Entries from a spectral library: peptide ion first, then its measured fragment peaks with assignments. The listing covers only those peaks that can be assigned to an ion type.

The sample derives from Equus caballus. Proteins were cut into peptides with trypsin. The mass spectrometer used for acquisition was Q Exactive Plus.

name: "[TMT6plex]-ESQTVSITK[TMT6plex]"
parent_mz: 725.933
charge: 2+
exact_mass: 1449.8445
mz: [101.0714, 102.0552, 230.1699, 331.2163, 359.2113, 376.2756, 446.2426, 477.3243, 537.8114, 574.2961, 675.3513, 677.4388, 774.4148]
ab: [6, 7, 100, 14, 17, 24, 6, 11, 6, 6, 12, 13, 9]
ion: ["immonium Q", "immonium E", "intact tag", "a1", "b1", "y1", "b2", "y2", "y8-H2O++", "b3", "b4", "y4", "b5"]
Match probability: 0.99

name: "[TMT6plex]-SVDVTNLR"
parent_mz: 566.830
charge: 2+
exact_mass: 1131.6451
mz: [112.0871, 158.0921, 175.1187, 230.1700, 271.1758, 288.2026, 289.2071, 317.2019, 385.2184, 388.2768, 416.2704, 531.2969, 557.8232, 602.3618, 630.3652, 713.4022, 717.3823, 731.4133, 816.4585, 817.4612, 845.4559]
ab: [8, 16, 51, 100, 9, 7, 7, 14, 6, 6, 18, 58, 8, 39, 21, 7, 7, 12, 6, 6, 17]
ion: ["immonium R-NH3", "y1-NH3", "y1", "intact tag", "y2-NH3", "y2", "a1", "b1", "y3-NH3", "a2", "b2", "b3", "precursor-H2O++", "y5", "b4", "b5-H2O", "y6", "b5", "y7", "a6", "b6"]
Match probability: 0.99

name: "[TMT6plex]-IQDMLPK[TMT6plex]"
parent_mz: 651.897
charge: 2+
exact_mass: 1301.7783
mz: [230.1699, 315.2583, 343.2534, 376.2755, 473.3281, 586.3363]
ab: [100, 10, 15, 27, 27, 14]
ion: ["intact tag", "a1", "b1", "y1", "y2", "b3"]
Match probability: 0.95